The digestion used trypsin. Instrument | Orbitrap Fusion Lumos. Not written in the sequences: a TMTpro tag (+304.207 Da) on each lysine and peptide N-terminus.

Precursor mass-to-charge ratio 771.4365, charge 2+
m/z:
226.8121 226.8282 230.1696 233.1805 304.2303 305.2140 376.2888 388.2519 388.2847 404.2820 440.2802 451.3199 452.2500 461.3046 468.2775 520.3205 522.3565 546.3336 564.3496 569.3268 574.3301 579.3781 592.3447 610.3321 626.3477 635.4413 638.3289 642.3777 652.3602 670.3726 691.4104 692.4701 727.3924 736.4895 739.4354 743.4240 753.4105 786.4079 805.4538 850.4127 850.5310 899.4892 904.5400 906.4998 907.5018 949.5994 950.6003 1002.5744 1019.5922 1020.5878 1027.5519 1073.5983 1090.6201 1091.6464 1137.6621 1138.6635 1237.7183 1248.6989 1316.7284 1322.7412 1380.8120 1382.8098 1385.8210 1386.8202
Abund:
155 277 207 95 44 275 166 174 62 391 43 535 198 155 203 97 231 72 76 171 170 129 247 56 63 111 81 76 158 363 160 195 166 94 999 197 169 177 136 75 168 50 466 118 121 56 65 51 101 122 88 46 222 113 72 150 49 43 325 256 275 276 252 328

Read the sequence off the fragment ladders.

For the precursor at m/z 771.4365 in charge state 2+, the neutral mass is 1540.858 Da.

y-ion ladder, read starting at the C-terminus, from H2O plus a proton (19.018):
y1 451.3199: +432.3021 = K(+304.21)
y2 579.3781: +128.0582 = Q
y(n) 904.5400: +325.1619 = unidentified residues
y(n) 1090.6201: +186.0801 = W
Delta (MH+ - last y): 451.25 = M(+15.99) with the terminal +304.21

b ladder, read from the N-terminal end, beginning with a proton (1.007):
b1 452.2500: +451.2427 = M(+15.99) with the terminal +304.21
b2 638.3289: +186.0789 = W
b4 850.4127: +212.0838 = maybe D + P; order not shown
From the final b ion to the whole peptide (MH+ minus water): 673.44 = unidentified residues

b 850.4127 plus y 579.3781 differs from the neutral mass plus two protons by 113.08 = L/I

Putting the steps together: M[Oxidation]W[212.0838 Da]LQK. This is not a full sequence. I and L are not distinguished.

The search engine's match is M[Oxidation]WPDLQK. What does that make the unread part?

The gap of 212.0838 is PD, calculated 212.080.
Peptide mass: 1540.857 Da (calculated).

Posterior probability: 0.99
Peaks accounted for: tag ion = 305.2140; y1 = 451.3199; b1 = 452.2500; b2-CH4SO = 574.3301; y2 = 579.3781; a2 = 610.3321; b2 = 638.3289; precursor-CH4SO++ = 739.4354; b4-CH4SO = 786.4079; b4 = 850.4127; b5-CH4SO = 899.4892; y5 = 904.5400; b6-CH4SO = 1027.5519; y6-NH3 = 1073.5983; y6 = 1090.6201
Probable second peptide in the scan: VGMVNTLAK (2+), giving b2 = 461.3046; y2 = 522.3565; b3 = 592.3447; y3 = 635.4413; b4 = 691.4104; y4 = 736.4895; b5 = 805.4538; y5 = 850.5310; b6 = 906.4998; y6 = 949.5994; b7 = 1019.5922; y8 = 1137.6621